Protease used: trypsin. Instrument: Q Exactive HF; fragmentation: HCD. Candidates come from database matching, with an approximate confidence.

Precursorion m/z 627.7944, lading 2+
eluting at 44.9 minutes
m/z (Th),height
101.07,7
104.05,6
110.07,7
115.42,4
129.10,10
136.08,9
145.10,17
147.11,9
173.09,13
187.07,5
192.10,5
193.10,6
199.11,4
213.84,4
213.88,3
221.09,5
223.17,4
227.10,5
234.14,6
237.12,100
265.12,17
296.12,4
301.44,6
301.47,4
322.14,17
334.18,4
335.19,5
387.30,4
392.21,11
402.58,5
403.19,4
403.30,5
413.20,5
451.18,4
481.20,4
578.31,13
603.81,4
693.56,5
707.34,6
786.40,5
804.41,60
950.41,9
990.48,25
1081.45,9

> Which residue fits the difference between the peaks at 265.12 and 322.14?
Observed 57.02, residue mass 57.02, matched to glycine (G).

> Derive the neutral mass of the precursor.
1253.574 Da, from (m/z − 1.00728) × 2.

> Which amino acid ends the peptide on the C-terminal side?
Lysine [K].

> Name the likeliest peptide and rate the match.
1. TYGEPESVGTSK - 99%

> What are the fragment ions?
* 147.11 = y1
* 234.14 = y2
* 335.19 = y3
* 392.21 = y4
* 578.31 = y6
* 804.41 = y8
* 990.48 = y10
* 265.12 = b2
* 322.14 = b3
* 451.18 = b4
* 129.10 = y1-H2O
* 786.40 = y8-H2O
* 237.12 = a2
* 187.07 = GE internal
* 193.10 = YG-CO internal
* 199.11 = EP-CO internal
* 221.09 = YG internal
* 227.10 = EP internal
* 413.20 = PESV internal
* 136.08 = Imm-Y

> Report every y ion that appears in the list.
y1, y2, y3, y4, y6, y8 and y10.

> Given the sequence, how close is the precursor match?
m/z calculated: 627.7961. Resulting error: -2.6 ppm.

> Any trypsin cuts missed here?
No missed cleavages.